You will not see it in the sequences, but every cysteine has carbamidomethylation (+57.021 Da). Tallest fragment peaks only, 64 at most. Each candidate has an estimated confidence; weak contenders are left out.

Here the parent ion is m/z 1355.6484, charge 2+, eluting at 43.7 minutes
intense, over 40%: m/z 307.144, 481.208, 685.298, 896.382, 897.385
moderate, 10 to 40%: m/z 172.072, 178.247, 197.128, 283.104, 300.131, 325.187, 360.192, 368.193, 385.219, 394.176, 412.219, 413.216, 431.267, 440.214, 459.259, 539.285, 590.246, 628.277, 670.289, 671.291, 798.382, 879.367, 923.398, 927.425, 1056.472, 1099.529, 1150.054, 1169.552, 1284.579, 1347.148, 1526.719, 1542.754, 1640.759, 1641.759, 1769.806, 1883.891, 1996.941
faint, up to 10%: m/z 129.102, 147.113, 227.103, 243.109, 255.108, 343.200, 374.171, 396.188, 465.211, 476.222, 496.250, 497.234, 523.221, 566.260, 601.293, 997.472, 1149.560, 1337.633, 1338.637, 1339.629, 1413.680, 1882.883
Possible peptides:
* GNAGITSLNLENNKDLEELGFSSCK (0.99)
Chemical formula: C113H184N32O43S; Theoretical neutral mass: 2709.2916 Da; Error: -3.4 ppm; Cleavages seen: 21 of 24; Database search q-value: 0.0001; Measured neutral mass: 2709.282 Da; Residues whose order the peaks leave open: G1-N2, T6-S7, N13-K14
Annotation: y1+ = 147.113, y2+ = 307.144, y3+ = 394.176, y4+ = 481.208, y5+ = 628.277, y6+ = 685.298, y7+ = 798.382, y8+ = 927.425, y9+ = 1056.472, y10+ = 1169.552, y11+ = 1284.579, y13+ = 1526.719, y14+ = 1640.759, y15+ = 1769.806, y16+ = 1882.883, y17+ = 1996.941, y20++ = 1149.560, b2+ = 172.072, b3+ = 243.109, b4+ = 300.131, b5+ = 413.216, b7+ = 601.293, y1-H2O+ = 129.102, b4-NH3+ = 283.104, b5-NH3+ = 396.188, b6-H2O+ = 496.250, b6-NH3+ = 497.234, b22-H2O++ = 1150.054, a5+ = 385.219, precursor-NH3++ = 1347.148, internal AGIT = 343.200, y14+ iso1 = 1641.759, y16+ iso1 = 1883.891

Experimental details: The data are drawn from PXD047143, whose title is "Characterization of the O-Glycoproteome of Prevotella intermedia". Sample organism: Prevotella intermedia ATCC 25611 = DSM 20706. Sample conditions: strain: ATCC 25611. enzyme=trypsin. Spectra were acquired on Orbitrap Fusion Lumos.